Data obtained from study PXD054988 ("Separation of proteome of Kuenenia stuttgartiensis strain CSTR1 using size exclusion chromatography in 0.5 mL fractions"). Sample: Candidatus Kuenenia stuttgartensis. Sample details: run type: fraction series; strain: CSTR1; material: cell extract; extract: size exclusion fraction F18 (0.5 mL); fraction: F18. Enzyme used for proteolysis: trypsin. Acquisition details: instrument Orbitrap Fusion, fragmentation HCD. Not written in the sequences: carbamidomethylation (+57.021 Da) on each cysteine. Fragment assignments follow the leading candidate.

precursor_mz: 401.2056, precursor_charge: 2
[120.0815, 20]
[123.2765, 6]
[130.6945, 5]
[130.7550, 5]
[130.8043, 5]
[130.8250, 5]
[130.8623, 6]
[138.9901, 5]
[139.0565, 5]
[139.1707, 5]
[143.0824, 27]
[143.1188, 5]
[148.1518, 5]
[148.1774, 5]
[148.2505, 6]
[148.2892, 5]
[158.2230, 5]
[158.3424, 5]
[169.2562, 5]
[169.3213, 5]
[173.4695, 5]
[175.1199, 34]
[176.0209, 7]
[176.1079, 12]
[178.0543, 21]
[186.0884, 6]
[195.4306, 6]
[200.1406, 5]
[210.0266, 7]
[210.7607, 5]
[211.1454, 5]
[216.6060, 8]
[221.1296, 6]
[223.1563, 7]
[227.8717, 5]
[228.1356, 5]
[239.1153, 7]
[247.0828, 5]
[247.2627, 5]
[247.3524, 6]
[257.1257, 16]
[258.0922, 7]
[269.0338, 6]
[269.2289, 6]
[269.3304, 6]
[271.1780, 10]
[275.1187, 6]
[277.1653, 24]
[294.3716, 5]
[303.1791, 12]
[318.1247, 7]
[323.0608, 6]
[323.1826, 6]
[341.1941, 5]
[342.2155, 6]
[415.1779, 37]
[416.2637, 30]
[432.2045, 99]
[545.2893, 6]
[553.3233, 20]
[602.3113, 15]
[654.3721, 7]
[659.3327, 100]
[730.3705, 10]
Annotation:
y1+ 175.1199
y3+ 432.2045
y4+ 545.2893
y5+ 602.3113
y6+ 659.3327
y7+ 730.3705
b2+ 143.0824
b4+ 257.1257
y2-NH3+ 318.1247
y3-NH3+ 415.1779
b4-H2O+ 239.1153
int AGG 186.0884
int IP 211.1454
int GGI 228.1356
int PC 258.0922
Top hit: AAGGIPCR - 0.99
Formula: C32H56N12O10S
Precursor mass error: +0.4 ppm
Matched intensity: 50%
Backbone bonds with an ion: 6 of 7
Organism: Kuenenia stuttgartiensis
Stretches of unproven order: P6-C7